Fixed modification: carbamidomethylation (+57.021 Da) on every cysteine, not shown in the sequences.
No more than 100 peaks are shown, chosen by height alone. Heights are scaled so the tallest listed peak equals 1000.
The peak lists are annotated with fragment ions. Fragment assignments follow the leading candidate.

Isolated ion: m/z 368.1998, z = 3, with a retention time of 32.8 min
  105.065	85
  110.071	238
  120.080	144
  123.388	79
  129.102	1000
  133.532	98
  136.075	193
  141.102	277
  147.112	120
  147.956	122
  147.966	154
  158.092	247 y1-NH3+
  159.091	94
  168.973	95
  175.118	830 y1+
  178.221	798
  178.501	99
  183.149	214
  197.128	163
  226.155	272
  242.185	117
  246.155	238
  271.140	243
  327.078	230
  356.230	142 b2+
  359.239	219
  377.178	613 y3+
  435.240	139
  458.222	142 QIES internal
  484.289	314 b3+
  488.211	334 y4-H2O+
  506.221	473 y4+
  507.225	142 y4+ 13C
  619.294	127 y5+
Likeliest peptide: IK(gg)QIESDR
Assignment confidence: 0.99
Other possibilities: none
Modified residues: a diglycine remnant of ubiquitin on K2
Explained intensity: 38%
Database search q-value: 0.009
Source protein: Borealin (CDCA8, Q53HL2)
Residues the ladder does not order: I1-K2, S6-D7

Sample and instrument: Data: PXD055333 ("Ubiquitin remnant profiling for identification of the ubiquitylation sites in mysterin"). The origin of the sample is Homo sapiens. Experimental condition: strain: HEK293T; material: cells; genotype: mysterin RZ finger mutant (H4509A) overexpression; extract: K-ε-GG ubiquitin remnant peptide enrichment. Enzyme used for proteolysis: trypsin. Spectra were acquired by HCD fragmentation; the instrument was Orbitrap Fusion Lumos.